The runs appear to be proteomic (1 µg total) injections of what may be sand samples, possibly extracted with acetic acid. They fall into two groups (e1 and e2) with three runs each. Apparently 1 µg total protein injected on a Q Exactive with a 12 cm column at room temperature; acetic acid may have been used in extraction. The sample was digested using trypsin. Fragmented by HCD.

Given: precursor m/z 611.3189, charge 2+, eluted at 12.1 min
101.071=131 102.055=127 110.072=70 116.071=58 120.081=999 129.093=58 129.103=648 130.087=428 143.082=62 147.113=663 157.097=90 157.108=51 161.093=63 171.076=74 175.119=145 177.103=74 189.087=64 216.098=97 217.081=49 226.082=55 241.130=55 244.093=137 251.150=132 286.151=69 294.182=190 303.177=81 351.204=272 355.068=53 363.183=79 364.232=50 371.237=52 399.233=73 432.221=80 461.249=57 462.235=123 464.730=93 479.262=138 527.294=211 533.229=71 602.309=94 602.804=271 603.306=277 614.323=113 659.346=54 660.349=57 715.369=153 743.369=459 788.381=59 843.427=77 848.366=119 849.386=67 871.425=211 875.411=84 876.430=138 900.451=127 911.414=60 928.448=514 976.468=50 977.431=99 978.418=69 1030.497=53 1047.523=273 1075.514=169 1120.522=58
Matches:
1) REIQSEQGFK [almost certain]
Formula: C52H84N16O18
Calculated monoisotopic mass: 1220.6149 Da
Mass error: +6.8 ppm
Share of listed intensity explained: 76%
Cleavages seen: 8 of 9
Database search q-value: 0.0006
Neutral mass: 1220.623 Da
Peptide ends: one end was not made by the enzyme
Order not fixed by the main ion series: R1-E2
Peaks accounted for:
101.071=131[immonium Q] 102.055=127[immonium E] 110.072=70[none] 116.071=58[none] 120.081=999[immonium F] 129.093=58[none] 129.103=648[y1-H2O] 130.087=428[y1-NH3] 143.082=62[none] 147.113=663[y1] 157.097=90[none] 157.108=51[none] 161.093=63[none] 171.076=74[none] 175.119=145[none] 177.103=74[none] 189.087=64[int SE-CO] 216.098=97[int QS] 217.081=49[int SE] 226.082=55[none] 241.130=55[none] 244.093=137[none] 251.150=132[none] 286.151=69[b2] 294.182=190[y2] 303.177=81[none] 351.204=272[y3] 355.068=53[none] 363.183=79[b6-H2O++] 364.232=50[none] 371.237=52[a3] 399.233=73[b3] 432.221=80[none] 461.249=57[y4-H2O] 462.235=123[y4-NH3] 464.730=93[b8++] 479.262=138[y4] 527.294=211[b4] 533.229=71[none] 602.309=94[parent-H2O++] 602.804=271[parent-NH3++] 603.306=277[parent-NH3++ isotope] 614.323=113[b5] 659.346=54[none] 660.349=57[none] 715.369=153[a6] 743.369=459[b6] 788.381=59[none] 843.427=77[a7] 848.366=119[none] 849.386=67[none] 871.425=211[b7] 875.411=84[none] 876.430=138[none] 900.451=127[a8] 911.414=60[b8-NH3] 928.448=514[b8] 976.468=50[none] 977.431=99[none] 978.418=69[none] 1030.497=53[none] 1047.523=273[y9-H2O] 1075.514=169[b9] 1120.522=58[none]